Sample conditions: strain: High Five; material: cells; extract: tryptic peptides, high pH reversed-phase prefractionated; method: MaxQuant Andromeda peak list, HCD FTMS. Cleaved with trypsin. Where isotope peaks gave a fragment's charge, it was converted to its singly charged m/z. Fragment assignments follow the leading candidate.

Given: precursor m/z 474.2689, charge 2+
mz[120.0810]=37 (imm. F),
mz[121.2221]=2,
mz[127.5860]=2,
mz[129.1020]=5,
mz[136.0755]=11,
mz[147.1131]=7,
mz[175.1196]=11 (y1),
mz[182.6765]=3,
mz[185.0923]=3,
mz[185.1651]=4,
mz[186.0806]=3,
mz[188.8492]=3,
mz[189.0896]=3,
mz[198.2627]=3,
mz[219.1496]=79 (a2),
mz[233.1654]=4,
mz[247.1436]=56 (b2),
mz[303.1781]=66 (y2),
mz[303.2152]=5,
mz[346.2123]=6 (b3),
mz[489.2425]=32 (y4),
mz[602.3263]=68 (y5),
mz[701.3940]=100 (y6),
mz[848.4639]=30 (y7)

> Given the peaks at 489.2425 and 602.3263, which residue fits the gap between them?
Difference 113.0838, in line with leucine or isoleucine (L/I) (residue mass 113.0841).

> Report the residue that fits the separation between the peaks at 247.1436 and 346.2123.
The interval measures 99.0687 and matches valine (V), residue mass 99.0684.

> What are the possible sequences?
1. VFVLADQR (0.99)

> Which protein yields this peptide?
Importin-7 isoform X1 (LOC118279335, A0A9R0DII1, Spodoptera frugiperda), residues 1030 to 1037 (not unique: other genes encoding it, 2).

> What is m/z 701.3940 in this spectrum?
The m/z 701.3940 peak is y6, meaning the last 6 residues (VLADQR), charge 1+.

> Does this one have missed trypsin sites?
No, none.

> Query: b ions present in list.
b2 and b3.